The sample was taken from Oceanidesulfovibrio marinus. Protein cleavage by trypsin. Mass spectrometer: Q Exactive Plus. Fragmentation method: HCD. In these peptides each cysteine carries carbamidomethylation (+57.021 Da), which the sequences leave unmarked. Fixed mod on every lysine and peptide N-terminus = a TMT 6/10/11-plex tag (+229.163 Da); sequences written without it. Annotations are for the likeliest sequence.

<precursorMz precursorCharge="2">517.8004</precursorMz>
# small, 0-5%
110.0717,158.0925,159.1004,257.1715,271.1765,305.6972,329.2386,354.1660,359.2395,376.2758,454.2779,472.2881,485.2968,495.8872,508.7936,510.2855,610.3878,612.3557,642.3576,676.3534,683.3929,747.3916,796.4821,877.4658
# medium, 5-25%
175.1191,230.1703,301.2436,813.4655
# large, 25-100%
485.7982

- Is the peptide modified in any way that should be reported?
  Yes, oxidation on M2.

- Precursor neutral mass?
  (m/z − 1.00728) × 2 = 1033.586 Da.

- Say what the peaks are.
  175.1191,y1+ +R
359.2395,y3+ +AI
329.2386,b1+ +V
676.3534,b4+ +M[+15.9949]AE
747.3916,b5+ +A
158.0925,y1-NH3+
271.1765,y2-NH3+
642.3576,y6-CH4SO+
612.3557,b4-CH4SO+
683.3929,b5-CH4SO+
796.4821,b6-CH4SO+
301.2436,a1+
485.7982,precursor-CH4SO++
508.7936,precursor-H2O++
230.1703,whole tag

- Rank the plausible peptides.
  * VM[+15.9949]AEAIR: 0.90